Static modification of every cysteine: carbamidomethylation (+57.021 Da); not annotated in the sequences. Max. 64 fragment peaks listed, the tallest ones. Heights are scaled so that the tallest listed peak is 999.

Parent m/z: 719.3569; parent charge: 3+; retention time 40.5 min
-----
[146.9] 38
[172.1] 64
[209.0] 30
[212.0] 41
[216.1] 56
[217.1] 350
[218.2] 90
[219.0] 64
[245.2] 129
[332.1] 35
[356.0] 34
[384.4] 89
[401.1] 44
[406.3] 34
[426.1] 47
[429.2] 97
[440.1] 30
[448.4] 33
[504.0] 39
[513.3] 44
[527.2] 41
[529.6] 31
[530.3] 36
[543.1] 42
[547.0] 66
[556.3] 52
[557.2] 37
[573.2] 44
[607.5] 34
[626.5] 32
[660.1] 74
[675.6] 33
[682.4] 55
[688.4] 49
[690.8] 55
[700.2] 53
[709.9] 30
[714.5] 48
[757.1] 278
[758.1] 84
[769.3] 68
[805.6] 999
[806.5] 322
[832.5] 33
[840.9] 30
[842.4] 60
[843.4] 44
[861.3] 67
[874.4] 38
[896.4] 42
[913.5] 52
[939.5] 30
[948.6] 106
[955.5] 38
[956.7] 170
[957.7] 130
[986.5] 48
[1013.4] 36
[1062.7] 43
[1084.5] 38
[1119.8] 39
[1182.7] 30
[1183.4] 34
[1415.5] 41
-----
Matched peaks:
a2: 217.1
b2: 245.2
b4-H2O: 401.1
y4: 429.2
b5-NH3: 530.3
y5: 543.1
y15++: 757.1
y16++: 805.6
y9: 896.4
y19++: 956.7
Suggested sequence: MLSSQPPPHGDLGAPQNPNAK
P(correct): 0.99
Other contenders: n/a
Modified residues: none | Molecular formula: C92H146N28O30S | Precursor mass error: +0.4 ppm | Intensity explained: 43% | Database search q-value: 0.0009 | Source protein: Integrin beta-4 (ITGB4, P16144) | Position in protein: 1116-1136 | Order not fixed by the main ion series: M1-L2, S3-Q5, P7-L12, G13-Q16, P18-K21

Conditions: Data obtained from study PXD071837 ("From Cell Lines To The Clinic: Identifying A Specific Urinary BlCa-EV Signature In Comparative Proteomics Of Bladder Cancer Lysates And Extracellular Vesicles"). The biological material was derived from Homo sapiens. The digest was prepared with trypsin. The instrument was Orbitrap Eclipse, and the fragmentation method was HCD. The fragment scans are low resolution (about ±0.5 m/z).